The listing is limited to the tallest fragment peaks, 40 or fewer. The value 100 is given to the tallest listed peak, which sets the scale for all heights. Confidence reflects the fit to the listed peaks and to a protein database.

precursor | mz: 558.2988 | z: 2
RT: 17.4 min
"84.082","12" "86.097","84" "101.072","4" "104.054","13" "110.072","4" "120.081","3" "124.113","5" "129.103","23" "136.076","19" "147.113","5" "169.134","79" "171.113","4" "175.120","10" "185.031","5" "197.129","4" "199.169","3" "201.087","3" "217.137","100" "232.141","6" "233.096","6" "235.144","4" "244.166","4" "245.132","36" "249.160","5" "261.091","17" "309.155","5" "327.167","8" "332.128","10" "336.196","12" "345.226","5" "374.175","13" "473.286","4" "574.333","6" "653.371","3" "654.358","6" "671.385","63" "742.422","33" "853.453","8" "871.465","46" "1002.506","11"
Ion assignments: y1 +R = 175.120, y2 +G = 232.141, y3 +L = 345.226, y4 +Q = 473.286, y5 +T = 574.333, y6 +P = 671.385, y6^2+ = 336.196, y7 +A = 742.422, y8 +E = 871.465, y9 +M = 1002.506, b2 +IM = 245.132, b3 +E = 374.175, y6-H2O = 653.371, y6-NH3 = 654.358, y8-H2O = 853.453, a2 = 217.137, int. LG = 171.113, int. EA = 201.087, int. ME-CO = 233.096, int. ME = 261.091, int. PTQ-H2O = 309.155, int. PTQ = 327.167, int. MEA = 332.128, immonium L/I = 86.097, immonium Q = 101.072, immonium M = 104.054
First choice: IMEAPTQLGR
Estimated confidence: 0.99
Precursor error: +2.3 ppm
Matched intensity: 75%
Protein match: Transporter (NITMOv2_1616, A0A0K2GAS0)
Protein's organism: Nitrospira moscoviensis
Observed mass: 1114.583 Da

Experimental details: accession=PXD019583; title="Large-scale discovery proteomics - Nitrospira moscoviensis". The sample is from Nitrospira moscoviensis. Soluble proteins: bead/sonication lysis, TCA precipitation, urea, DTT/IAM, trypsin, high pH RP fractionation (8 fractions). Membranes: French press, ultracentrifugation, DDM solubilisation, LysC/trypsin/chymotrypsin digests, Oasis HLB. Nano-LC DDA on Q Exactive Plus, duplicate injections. Sample details: strain: M-1; genome: NZ_CP011801.1; material: cells; medium: NOB mineral salts medium with nitrite; setting: membrane bioreactor, steady state; extract: membrane protein fraction (DDM solubilised). Proteolytic enzyme: trypsin.